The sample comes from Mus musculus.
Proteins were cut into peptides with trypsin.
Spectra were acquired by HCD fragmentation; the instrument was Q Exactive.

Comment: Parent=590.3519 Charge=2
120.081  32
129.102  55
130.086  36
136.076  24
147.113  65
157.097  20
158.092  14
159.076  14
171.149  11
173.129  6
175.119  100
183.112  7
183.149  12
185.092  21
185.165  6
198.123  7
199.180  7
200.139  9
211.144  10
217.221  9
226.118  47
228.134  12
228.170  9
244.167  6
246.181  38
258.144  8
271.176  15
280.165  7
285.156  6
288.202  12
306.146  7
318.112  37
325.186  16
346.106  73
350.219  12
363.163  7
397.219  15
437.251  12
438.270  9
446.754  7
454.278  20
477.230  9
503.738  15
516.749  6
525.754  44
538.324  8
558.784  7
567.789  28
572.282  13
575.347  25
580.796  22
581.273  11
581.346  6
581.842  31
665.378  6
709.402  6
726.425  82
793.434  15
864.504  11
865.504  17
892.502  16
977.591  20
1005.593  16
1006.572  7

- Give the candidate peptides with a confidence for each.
    SPLRPNQVIR [99%]

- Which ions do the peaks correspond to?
  175.12 (y1) | 288.20 (y2) | 726.43 (y6) | 185.09 (b2) | 454.28 (b4) | 665.38 (b6) | 793.43 (b7) | 397.22 (b7^2) | 892.50 (b8) | 446.75 (b8^2) | 1005.59 (b9) | 158.09 (y1-NH3) | 271.18 (y2-NH3) | 709.40 (y6-NH3) | 865.50 (y7-NH3) | 538.32 (y9-NH3^2) | 280.17 (b3-H2O) | 437.25 (b4-NH3) | 157.10 (a2) | 864.50 (a8) | 977.59 (a9) | 581.35 (prec-H2O^2) | 581.84 (prec-NH3^2)

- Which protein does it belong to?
  Complement C1q subcomponent subunit B (C1qb, P14106), residues 130 to 139; number of other genes with the same peptide: 1.

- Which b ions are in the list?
  b2, b4, b6, b7, b8 and b9.

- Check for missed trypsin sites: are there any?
  The peptide contains none.